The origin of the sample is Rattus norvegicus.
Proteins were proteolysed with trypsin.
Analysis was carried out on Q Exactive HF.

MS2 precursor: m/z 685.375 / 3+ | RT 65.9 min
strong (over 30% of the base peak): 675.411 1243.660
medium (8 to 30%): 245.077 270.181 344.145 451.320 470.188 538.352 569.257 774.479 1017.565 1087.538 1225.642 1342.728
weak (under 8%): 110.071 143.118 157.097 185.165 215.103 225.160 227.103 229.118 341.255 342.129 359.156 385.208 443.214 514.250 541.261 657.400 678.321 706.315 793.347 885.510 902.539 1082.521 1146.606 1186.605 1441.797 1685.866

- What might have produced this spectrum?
  VGLVDEVVPEDQVHSK(tmtpro)
Reliability: confident, 99%
Lower-ranked matches: none

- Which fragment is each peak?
  110.07 imm. H
157.10 b2
215.10 int VD
227.10 int PE
229.12 int EV
245.08 int DE
270.18 b3
342.13 int PED
344.15 int VDE
385.21 int GLVD
443.21 int VDEV
451.32 y1
470.19 int PEDQ
538.35 y2
569.26 int PEDQV
657.40 y3-H2O
675.41 y3
706.32 int PEDQVH
774.48 y4
885.51 y5-NH3
902.54 y5
1017.57 y6
1146.61 y7
1225.64 y8-H2O
1243.66 y8
1342.73 y9
1441.80 y10
1685.87 y12

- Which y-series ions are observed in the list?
  y1, y2, y3, y4, y5, y6, y7, y8, y9, y10 and y12.

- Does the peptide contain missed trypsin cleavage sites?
  No.